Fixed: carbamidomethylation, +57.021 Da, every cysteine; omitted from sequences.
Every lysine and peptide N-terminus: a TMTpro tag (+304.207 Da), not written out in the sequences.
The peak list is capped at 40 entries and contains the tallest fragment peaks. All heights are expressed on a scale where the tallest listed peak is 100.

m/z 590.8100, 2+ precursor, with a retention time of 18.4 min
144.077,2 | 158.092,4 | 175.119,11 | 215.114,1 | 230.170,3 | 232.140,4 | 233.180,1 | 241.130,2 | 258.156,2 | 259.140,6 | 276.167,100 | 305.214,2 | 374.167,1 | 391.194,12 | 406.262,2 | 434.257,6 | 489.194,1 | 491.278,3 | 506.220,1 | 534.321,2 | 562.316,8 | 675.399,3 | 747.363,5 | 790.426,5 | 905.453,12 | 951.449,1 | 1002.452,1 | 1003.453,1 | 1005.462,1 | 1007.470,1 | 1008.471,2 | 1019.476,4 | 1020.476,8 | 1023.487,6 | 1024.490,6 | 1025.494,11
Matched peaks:
m/z 175.119: y1 +R
m/z 276.167: y2 +T
m/z 391.194: y3 +D
m/z 506.220: y4 +D
m/z 747.363: y7 +GAL
m/z 434.257: b1 +E
m/z 491.278: b2 +G
m/z 562.316: b3 +A
m/z 675.399: b4 +L
m/z 790.426: b5 +D
m/z 905.453: b6 +D
m/z 158.092: y1-NH3
m/z 258.156: y2-H2O
m/z 259.140: y2-NH3
m/z 374.167: y3-NH3
m/z 489.194: y4-NH3
m/z 406.262: a1
m/z 534.321: a3
m/z 305.214: cleaved tag
Candidate: EGALDDTR
Confidence: almost certain, 99%
Calculated mass: 1179.6056 Da
Error: -0.1 ppm
Intensity explained: 77%
Backbone bonds with an ion: 7 of 7
Protein match: Clusterin (Clu, P05371)
Precursor neutral mass: 1179.605 Da
Order not shown by the fragments: none

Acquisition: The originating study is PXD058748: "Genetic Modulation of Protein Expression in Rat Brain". Species sampled: Rattus norvegicus. Sample conditions: material: whole brain. Enzymatic digestion was performed using trypsin. Peptides were fragmented with HCD and the spectra were recorded on Orbitrap Fusion.